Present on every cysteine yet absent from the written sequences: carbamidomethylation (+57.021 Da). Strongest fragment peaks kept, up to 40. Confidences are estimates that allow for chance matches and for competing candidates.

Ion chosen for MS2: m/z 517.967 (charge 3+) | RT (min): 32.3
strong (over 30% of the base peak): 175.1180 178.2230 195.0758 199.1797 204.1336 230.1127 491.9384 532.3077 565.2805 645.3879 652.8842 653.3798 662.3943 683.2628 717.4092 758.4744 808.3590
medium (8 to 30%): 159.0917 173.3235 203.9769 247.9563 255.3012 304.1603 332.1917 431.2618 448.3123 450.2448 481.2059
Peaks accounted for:
ion	m/z
y2+	204.1336
b2+	230.1127
y3+	332.1917
y4+	431.2618
y5+	532.3077
y6+	645.3879
y12-H2O++	652.8842
y12-NH3++	653.3798
y13-NH3++	717.4092
y7+	758.4744
Sequence: TQQSVHLLLTVQGK
Match probability: 99%
Modified residues: none
Monoisotopic mass: 1550.8780 Da
Intensity explained: 43%
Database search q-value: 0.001
Organism: Mycolicibacterium smegmatis
Residues the ladder does not order: T1-Q2, Q3-L7, G13-K14

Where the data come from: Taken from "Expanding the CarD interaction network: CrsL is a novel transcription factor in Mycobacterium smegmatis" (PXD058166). In terms of species, the sample is from Mycolicibacterium smegmatis. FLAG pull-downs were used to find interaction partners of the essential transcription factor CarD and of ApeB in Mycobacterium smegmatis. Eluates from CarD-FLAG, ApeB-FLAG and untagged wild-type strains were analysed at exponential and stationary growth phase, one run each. Digest: trypsin. The instrument in this experiment was Orbitrap Fusion Lumos; ions were fragmented by HCD.